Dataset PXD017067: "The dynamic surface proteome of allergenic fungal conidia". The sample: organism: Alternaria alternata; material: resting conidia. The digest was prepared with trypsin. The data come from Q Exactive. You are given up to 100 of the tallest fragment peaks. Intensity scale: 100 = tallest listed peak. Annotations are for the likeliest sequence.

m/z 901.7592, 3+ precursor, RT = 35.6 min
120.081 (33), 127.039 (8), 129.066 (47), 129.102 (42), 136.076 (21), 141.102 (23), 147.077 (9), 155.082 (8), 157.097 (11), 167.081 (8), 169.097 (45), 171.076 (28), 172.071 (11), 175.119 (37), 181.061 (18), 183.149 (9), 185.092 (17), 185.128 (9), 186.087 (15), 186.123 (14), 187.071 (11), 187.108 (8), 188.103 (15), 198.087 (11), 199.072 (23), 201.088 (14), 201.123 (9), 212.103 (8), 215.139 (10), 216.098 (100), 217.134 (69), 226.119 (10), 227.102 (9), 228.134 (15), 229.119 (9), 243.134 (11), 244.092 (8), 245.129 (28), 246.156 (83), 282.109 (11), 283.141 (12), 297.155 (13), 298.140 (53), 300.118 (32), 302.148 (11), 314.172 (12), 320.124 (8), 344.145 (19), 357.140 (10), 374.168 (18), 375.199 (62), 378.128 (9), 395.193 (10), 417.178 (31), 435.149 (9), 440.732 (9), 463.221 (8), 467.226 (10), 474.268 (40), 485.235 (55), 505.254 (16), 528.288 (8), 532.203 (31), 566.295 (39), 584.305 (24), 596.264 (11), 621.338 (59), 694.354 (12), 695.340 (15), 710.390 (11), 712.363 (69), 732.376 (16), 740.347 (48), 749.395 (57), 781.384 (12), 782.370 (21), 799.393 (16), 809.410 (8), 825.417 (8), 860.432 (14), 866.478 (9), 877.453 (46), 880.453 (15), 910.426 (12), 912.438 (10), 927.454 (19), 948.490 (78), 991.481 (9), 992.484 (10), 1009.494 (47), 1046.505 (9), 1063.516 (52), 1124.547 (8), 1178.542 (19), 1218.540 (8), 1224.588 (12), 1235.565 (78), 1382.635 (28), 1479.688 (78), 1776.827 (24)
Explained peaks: y_1 = 175.119, y_2 = 246.156, y_3 = 375.199, y_3++ = 188.103, y_4 = 474.268, y_5 = 621.338, y_6 = 749.395, y_7 = 877.453, y_8 = 948.490, y_9 = 1063.516, y_10 = 1178.542, y_11 = 1235.565, y_12 = 1382.635, y_13 = 1479.688, y_13++ = 740.347, y_16 = 1776.827, b_2 = 216.098, b_8 = 799.393, b_9 = 927.454, b_12 = 1224.588, y_7-NH3 = 860.432, y_11-NH3 = 1218.540, b_2-H2O = 198.087, b_2-NH3 = 199.072, b_8-H2O = 781.384, b_8-NH3 = 782.370, b_9-NH3 = 910.426, internal PA-CO = 141.102, internal PS-CO = 157.097, internal PS-H2O = 167.081, internal PA = 169.097, internal PS = 185.092, internal GK = 186.123, internal DA = 187.071, internal AE = 201.088, internal VE-CO = 201.123, internal NP = 212.103, internal PF-CO = 217.134, internal QP = 226.119, internal EP = 227.102, internal VQ = 228.134, internal VE = 229.119, internal PF = 245.129, internal PSD-H2O = 282.109, internal QPA = 297.155, internal PAE = 298.140, internal PSD = 300.118, internal PFG = 302.148, internal FGD = 320.124, internal PSDG = 357.140, internal PAEP = 395.193, internal PFGD = 417.178, internal FGDD = 435.149, internal PSDGK = 485.235, internal PFGDD = 532.203, internal PSDGKV = 584.305, immonium F = 120.081
Putative peptide: TNPSDGKVQPAEPFGDDAQQFVEAR
How sure: 99%
PTMs: none | Molecular formula: C116H175N33O42 | Monoisotopic mass: 2702.2572 Da | Mass error: -0.5 ppm | Share of listed intensity explained: 71% | Backbone bonds with an ion: 16 of 24 | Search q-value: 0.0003